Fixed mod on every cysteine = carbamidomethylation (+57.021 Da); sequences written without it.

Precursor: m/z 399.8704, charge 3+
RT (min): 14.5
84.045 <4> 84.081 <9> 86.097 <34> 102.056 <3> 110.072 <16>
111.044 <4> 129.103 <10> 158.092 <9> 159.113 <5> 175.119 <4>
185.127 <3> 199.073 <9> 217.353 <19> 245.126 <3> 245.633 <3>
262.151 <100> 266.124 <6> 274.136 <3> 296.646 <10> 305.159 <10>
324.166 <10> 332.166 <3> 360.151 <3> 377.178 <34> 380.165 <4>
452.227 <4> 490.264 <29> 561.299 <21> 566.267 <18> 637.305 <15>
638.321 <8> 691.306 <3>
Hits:
1. SVHQNAALDSR, almost certain
Modified residues: none | Monoisotopic mass: 1196.5898 Da | Precursor mass error: -0.4 ppm | Cleavages seen: 8 of 10 | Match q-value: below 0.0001 | Precursor neutral mass: 1196.589 Da
Assigned peaks:
mz,ion
175.12,y1
262.15,y2
377.18,y3
490.26,y4
245.63,y4^2
561.30,y5
324.17,b3
452.23,b4
566.27,b5
637.31,b6
158.09,y1-NH3
245.13,y2-NH3
360.15,y3-NH3
159.11,a2
185.13,internal AL
266.12,internal HQ
380.17,internal HQN
84.05,imm Q-NH3
86.10,imm L/I
110.07,imm H

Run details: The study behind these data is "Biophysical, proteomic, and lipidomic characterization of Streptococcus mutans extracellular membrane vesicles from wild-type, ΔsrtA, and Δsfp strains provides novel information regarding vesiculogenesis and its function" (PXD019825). Sample species: Streptococcus mutans serotype C. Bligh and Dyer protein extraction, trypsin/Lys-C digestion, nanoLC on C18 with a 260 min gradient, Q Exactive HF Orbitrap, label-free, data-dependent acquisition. Experimental condition: material: cytoplasmic membrane; medium: Terleckyj defined medium; genotype: srtA deletion. For digestion, trypsin was used. Measurements were performed with Q Exactive HF as the instrument.